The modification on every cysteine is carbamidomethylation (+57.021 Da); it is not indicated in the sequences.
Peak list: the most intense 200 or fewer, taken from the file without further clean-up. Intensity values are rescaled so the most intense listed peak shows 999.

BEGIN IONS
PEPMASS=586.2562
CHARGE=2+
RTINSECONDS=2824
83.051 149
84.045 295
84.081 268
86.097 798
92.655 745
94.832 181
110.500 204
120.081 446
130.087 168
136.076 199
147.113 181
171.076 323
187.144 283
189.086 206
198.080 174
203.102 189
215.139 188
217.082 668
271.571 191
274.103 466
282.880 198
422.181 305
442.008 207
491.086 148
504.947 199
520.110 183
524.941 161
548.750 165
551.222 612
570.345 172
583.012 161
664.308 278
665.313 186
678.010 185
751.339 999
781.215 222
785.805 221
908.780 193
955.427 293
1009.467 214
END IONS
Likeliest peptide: TDGFSIESCR - 80%; or TDGFSLESCR - 15%
These differ only by I and L, which have the same mass.
Explained peaks (first sequence): 84.045 (imm(E-H2O)); 86.097 (imm(L/I)); 120.081 (imm(F)); 189.086 (a2); 217.082 (b2); 274.103 (b3); 422.181 (y3); 551.222 (y4); 664.308 (y5); 665.313 (y5 13C); 751.339 (y6); 955.427 (y8)

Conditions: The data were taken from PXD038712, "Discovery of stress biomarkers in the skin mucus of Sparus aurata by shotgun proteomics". organism=Sparus aurata. Recorded for this sample: material: skin mucus; treatment: hypoxia. Proteolysis was carried out with trypsin. The instrument in this experiment was Q Exactive.